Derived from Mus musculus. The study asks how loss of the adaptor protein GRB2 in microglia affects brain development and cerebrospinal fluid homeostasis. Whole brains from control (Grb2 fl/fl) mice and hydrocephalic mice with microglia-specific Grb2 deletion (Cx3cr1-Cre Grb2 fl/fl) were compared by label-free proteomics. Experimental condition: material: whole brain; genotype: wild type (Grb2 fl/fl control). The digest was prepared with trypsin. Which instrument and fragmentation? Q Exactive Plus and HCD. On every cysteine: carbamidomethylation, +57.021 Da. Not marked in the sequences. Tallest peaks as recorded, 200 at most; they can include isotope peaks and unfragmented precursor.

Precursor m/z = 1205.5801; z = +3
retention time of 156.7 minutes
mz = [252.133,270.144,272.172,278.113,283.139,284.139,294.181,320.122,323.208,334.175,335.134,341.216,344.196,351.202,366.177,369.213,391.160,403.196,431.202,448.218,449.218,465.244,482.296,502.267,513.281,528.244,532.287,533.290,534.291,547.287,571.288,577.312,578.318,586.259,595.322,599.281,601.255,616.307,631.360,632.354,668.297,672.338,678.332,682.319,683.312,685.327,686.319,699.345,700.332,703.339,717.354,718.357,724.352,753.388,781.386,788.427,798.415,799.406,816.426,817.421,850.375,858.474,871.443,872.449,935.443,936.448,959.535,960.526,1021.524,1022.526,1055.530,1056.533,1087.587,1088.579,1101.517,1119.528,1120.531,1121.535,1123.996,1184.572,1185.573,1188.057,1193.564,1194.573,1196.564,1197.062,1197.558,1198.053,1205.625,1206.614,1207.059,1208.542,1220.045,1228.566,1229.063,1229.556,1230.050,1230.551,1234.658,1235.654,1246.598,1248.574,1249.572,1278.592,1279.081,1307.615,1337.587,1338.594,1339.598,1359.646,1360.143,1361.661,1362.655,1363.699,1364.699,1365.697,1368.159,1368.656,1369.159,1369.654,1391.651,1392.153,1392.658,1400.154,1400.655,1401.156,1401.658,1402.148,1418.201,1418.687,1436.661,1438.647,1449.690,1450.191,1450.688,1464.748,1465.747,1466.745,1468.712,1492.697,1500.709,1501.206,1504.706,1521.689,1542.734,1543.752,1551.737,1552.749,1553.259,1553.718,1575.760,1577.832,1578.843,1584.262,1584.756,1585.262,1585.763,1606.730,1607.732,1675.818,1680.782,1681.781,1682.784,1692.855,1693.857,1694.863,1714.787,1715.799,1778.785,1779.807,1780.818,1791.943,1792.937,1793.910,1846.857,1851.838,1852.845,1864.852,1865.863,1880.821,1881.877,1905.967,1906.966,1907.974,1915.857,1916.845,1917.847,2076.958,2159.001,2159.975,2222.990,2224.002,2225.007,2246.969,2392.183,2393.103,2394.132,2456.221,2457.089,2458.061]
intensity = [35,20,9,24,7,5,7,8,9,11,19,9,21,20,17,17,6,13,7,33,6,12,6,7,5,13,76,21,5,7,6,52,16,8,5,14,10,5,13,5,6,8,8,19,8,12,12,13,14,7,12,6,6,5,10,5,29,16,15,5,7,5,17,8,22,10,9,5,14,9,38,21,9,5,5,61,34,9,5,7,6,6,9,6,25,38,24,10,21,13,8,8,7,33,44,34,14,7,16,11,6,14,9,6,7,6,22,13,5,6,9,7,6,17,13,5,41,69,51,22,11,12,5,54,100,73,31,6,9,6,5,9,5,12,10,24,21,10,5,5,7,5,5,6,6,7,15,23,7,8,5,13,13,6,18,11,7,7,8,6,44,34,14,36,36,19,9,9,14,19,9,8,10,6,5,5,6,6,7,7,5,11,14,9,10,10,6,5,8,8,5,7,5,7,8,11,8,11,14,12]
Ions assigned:
- y2, 294.181
- y4, 577.312
- y5, 724.352
- y7, 935.443
- y9, 1119.528
- y10, 1248.574
- y11, 1361.661
- y12, 1492.697
- y13, 1606.730
- y15, 1778.785
- y16, 1915.857
- y21²⁺, 1228.566
- y24²⁺, 1400.154
- y25²⁺, 1449.690
- y28²⁺, 1584.262
- b3, 334.175
- b4, 448.218
- b6, 616.307
- b7, 717.354
- b8, 816.426
- y7-CH4SO, 871.443
- y9-CH4SO, 1055.530
- y9-H2O, 1101.517
- y10-CH4SO, 1184.572
- y13-CH4SO, 1542.734
- y15-CH4SO, 1714.787
- y16-CH4SO, 1851.838
- y21-CH4SO²⁺, 1196.564
- y21-NH3²⁺, 1220.045
- y24-CH4SO²⁺, 1368.159
- y24-NH3²⁺, 1391.651
- y28-NH3²⁺, 1575.760
- b5-NH3, 528.244
- b6-NH3, 599.281
- b7-H2O, 699.345
- b7-NH3, 700.332
- b8-H2O, 798.415
- b8-NH3, 799.406
- a8, 788.427
- int PAT-H2O, 252.133
- int PAT, 270.144
- int NPA, 283.139
- int GYN, 335.134
- int VPF, 344.196
- int PATV, 369.213
- int PISGWH, 678.332
- b4+i, 449.218
- y4+i, 578.318
- b7+i, 718.357
- y7-CH4SO+i, 872.449
- y7+i, 936.448
- y9-CH4SO+i, 1056.533
- y9+i, 1120.531
- y9+2i, 1121.535
- y10-CH4SO+i, 1185.573
- y21-CH4SO²⁺+i, 1197.062
- y21-CH4SO²⁺+2i, 1197.558
- y21-CH4SO²⁺+3i, 1198.053
- y21²⁺+i, 1229.063
- y21²⁺+2i, 1229.556
- y21²⁺+3i, 1230.050
- y10+i, 1249.572
- y11+i, 1362.655
- y24-CH4SO²⁺+i, 1368.656
- y24-CH4SO²⁺+2i, 1369.159
- y24-CH4SO²⁺+3i, 1369.654
- y24-NH3²⁺+i, 1392.153
- y24-NH3²⁺+2i, 1392.658
- y24²⁺+i, 1400.655
- y24²⁺+2i, 1401.156
- y24²⁺+3i, 1401.658
- y25²⁺+i, 1450.191
- y28²⁺+i, 1584.756
- y28²⁺+2i, 1585.262
- y28²⁺+3i, 1585.763
- y13+i, 1607.732
- y15-CH4SO+i, 1715.799
- y16-CH4SO+i, 1852.845
- y16+i, 1916.845
- y16+2i, 1917.847
Peptide candidates:
* IGYNPATVPFVPISGWHGDNMLEPSPNM(+15.99)PWFK, probability 0.90
Modified residues: oxidation on M28
Molecular formula: C169H240N40O45S2
Calculated monoisotopic mass: 3613.7163 Da
Error: +0.6 ppm
Bond coverage: 17 of 31
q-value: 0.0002
Observed mass: 3613.718 Da
Residues the ladder does not order: I1-Y3, P5-A6, P9-V11, P12-W16, G18-D19, P24-S25, P26-N27, P29-W30, F31-K32
Probably co-isolated: FDGALNVDLTEFQTNLVPYPR, 2+, precursor 1205.11. Ions: y2 272.172, b3 320.122, b4 391.160, y4 532.287, y5 631.360, y8 959.535, y9 1087.587, y10 1234.658, y11 1363.699, b13 1450.688, y12 1464.748, b14 1551.737, y13 1577.832, y14 1692.855, y16 1905.967